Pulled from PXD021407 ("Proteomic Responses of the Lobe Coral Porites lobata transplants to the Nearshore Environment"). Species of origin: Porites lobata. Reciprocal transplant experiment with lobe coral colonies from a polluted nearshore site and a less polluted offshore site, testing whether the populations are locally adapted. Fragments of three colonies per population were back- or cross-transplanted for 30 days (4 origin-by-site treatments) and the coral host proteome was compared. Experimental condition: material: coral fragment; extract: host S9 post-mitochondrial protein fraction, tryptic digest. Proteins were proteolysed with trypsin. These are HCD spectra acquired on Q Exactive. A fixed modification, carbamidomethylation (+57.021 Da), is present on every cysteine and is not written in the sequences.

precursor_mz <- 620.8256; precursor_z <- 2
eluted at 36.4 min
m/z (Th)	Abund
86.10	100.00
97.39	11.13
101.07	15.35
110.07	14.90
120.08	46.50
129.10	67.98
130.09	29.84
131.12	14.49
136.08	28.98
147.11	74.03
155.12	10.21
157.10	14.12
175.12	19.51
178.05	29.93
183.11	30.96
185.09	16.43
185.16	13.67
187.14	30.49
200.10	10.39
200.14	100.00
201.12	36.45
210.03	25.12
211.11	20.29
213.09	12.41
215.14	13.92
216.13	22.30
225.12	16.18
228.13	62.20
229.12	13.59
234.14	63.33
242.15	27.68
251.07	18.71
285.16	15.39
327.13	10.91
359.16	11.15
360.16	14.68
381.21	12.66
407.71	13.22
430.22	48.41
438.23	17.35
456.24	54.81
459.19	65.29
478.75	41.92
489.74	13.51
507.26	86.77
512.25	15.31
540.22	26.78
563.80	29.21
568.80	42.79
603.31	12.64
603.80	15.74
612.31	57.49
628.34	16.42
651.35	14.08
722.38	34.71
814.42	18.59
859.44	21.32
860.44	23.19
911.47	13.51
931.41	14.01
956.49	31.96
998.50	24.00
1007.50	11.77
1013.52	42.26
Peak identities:
- 147.11: y1 +K
- 234.14: y2 +S
- 381.21: y3 +F
- 438.23: y4 +G
- 651.35: y6 +NV
- 722.38: y7 +A
- 859.44: y8 +H
- 430.22: y8^2+
- 956.49: y9 +P
- 478.75: y9^2+
- 1013.52: y10 +G
- 507.26: y10^2+
- 563.80: y11^2+ +L
- 228.13: b2 +NL
- 285.16: b3 +G
- 860.44: b9
- 1007.50: b10 +F
- 129.10: y1-H2O
- 130.09: y1-NH3
- 216.13: y2-H2O
- 211.11: b2-NH3
- 200.14: a2
- 612.31: precursor-NH3^2+
- 157.10: int VG
- 86.10: immonium L/I
- 110.07: immonium H
- 120.08: immonium F
Peptide call: NLGPHANVGFSK 99%
Modified residues: none
Chemical formula: C55H85N17O16
Theoretical neutral mass: 1239.6360 Da
Error: +0.5 ppm
Explained intensity: 59%
Bonds covered: 10 of 11
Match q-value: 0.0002
Species: Porites lobata
Measured neutral mass: 1239.637 Da
Order not fixed by the main ion series: N7-V8